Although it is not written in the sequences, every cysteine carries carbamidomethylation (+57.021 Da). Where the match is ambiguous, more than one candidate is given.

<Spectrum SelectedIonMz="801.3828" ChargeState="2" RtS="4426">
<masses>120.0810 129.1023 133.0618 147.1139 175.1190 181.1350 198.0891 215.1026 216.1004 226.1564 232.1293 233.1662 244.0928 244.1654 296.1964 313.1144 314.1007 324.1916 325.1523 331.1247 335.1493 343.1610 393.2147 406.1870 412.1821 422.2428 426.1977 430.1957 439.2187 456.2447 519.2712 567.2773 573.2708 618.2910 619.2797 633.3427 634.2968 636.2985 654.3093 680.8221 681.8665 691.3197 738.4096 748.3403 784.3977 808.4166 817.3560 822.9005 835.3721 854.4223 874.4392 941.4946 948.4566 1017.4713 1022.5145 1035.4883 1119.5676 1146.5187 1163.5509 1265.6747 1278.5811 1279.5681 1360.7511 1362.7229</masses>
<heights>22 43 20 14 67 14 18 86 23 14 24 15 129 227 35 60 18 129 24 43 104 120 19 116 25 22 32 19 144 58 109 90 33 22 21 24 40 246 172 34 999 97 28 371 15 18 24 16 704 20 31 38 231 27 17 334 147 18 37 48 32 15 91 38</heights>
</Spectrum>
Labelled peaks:
  175.12 y1+ +R
  335.15 y2+ +C
  406.19 y3+ +A
  519.27 y4+ +L
  634.30 y5+ +D
  691.32 y6+ +G
  748.34 y7+ +G
  835.37 y8+ +S
  948.46 y9+ +L
  1035.49 y10+ +S
  1163.55 y11+ +Q
  1278.58 y12+ +D
  324.19 b3+ +[Gln->pyro-Glu]-QIV
  439.22 b4+ +D
  567.28 b5+ +Q
  654.31 b6+ +S
  854.42 b8+ +LS
  817.36 y8-H2O+
  1017.47 y10-H2O+
  1146.52 y11-NH3+
  573.27 y11-H2O++
  636.30 b6-H2O+
  296.20 a3+
  215.10 int VD
  244.09 int DQ
  313.11 int DQS-H2O
  331.12 int DQS
  343.16 int VDQ
  430.20 int VDQS
  456.24 int IVDQ
ID: [Gln->pyro-Glu]-QIVDQSLSGGDLACR 0.99
Mass error: -0.3 ppm; Explained intensity: 63%; Backbone bonds with an ion: 12 of 14; Protein: BEN domain-containing protein 3 (BEND3, Q5T5X7); Residues: 255-269; Taxon: Homo sapiens; Order taken from the database: Q1-V3

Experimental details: Sample species: Homo sapiens. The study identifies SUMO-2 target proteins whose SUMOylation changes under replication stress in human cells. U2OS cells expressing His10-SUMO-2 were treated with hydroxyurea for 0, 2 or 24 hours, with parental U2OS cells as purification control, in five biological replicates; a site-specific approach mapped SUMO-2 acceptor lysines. Sample details: strain: U2OS; treatment: hydroxyurea; time: 24 h; extract: His10-SUMO-2 conjugate purification (denaturing). Enzyme used for proteolysis: trypsin. Frag. method: HCD.